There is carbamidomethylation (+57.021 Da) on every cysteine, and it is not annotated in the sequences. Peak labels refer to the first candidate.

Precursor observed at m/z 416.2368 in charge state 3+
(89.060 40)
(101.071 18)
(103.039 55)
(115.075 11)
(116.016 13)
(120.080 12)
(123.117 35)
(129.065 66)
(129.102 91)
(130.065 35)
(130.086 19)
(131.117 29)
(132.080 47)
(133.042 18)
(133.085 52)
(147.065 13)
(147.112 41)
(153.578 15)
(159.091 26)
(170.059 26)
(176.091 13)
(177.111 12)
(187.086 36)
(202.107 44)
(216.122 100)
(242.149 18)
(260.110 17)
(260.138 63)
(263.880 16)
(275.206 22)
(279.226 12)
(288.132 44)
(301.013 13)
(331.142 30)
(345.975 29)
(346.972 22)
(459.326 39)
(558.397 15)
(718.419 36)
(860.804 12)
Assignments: 147.112 = y1 +K | 275.206 = y2 +K | 459.326 = y4 +AL | 558.397 = y5 +V | 718.419 = y6 +C | 288.132 = b2 +TW | 129.102 = y1-18 | 130.086 = y1-17 | 260.138 = a2 | 331.142 = internal CVA | 101.071 = imm(Q) | 133.042 = imm(C(cam)) | 159.091 = imm(W)
Candidate peptides:
  TWLQCVALKK: 99%
Calculated monoisotopic mass: 1245.6904 Da
Taxon: Nitrospira moscoviensis
Neutral mass: 1245.689 Da
Stretches of unproven order: T1-W2, L3-Q4, A7-L8

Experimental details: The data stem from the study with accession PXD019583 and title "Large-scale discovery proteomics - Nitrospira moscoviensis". The sample derives from Nitrospira moscoviensis. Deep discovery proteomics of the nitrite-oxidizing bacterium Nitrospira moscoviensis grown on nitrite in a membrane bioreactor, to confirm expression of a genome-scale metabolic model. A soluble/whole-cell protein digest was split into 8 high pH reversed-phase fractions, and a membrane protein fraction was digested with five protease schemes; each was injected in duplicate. Experimental condition: run type: fraction series; strain: M-1; genome: NZ_CP011801.1; material: cells; medium: NOB mineral salts medium with nitrite; setting: membrane bioreactor, steady state; extract: soluble protein fraction, high pH reversed-phase fractionated; fraction: high pH fraction 7. The protease here was trypsin. Instrument = Q Exactive.